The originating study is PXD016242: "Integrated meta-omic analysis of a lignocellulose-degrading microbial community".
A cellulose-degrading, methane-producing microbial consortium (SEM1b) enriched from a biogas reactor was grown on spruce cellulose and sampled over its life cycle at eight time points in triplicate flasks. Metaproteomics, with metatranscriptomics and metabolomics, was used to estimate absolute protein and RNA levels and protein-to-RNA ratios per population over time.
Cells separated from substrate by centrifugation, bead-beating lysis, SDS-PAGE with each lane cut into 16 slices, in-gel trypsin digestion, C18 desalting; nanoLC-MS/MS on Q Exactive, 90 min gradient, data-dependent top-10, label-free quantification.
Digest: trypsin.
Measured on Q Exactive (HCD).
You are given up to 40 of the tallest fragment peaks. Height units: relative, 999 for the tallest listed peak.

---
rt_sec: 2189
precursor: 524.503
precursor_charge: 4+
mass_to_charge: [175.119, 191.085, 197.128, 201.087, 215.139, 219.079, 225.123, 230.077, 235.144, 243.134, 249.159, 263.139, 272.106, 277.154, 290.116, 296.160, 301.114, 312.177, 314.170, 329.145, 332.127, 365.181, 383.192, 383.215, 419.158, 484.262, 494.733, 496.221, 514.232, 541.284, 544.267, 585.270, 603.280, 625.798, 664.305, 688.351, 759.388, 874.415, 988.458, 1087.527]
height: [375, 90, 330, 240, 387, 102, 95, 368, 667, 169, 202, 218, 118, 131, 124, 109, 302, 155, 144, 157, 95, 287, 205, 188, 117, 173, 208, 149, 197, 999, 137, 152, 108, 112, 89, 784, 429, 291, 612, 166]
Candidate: ELASMAEIYVNDAFGTAHR - high, 99%
Modifications: none | Backbone bonds with an ion: 14 of 18 | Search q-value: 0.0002 | Source protein: Phosphoglycerate kinase (pgk, A3DBQ0) | Residues: 137-155 | Stretches of unproven order: E1-L2, S4-A6, E7-I8
Identified fragments: {"y1 +R": 175.119, "y2 +H": 312.177, "y3 +A": 383.215, "y4 +T": 484.262, "y5 +G": 541.284, "y6 +F": 688.351, "y7 +A": 759.388, "y8 +D": 874.415, "y9 +N": 988.458, "y9^2": 494.733, "y10 +V": 1087.527, "y10^2": 544.267, "y11^2 +Y": 625.798, "b2 +EL": 243.134, "b3 +A": 314.170, "b6 +SMA": 603.280, "b2-H2O": 225.123, "b3-H2O": 296.160, "b4-H2O": 383.192, "b5-H2O": 514.232, "b6-H2O": 585.270, "a2": 215.139, "SM-CO internal": 191.085, "AE internal": 201.087, "SM internal": 219.079, "ND internal": 230.077, "YV-CO internal": 235.144, "IY-CO internal": 249.159, "YV internal": 263.139, "ASM-H2O internal": 272.106, "IY internal": 277.154, "ASM internal": 290.116, "NDA internal": 301.114, "VND internal": 329.145, "MAE internal": 332.127, "SMAE internal": 419.158}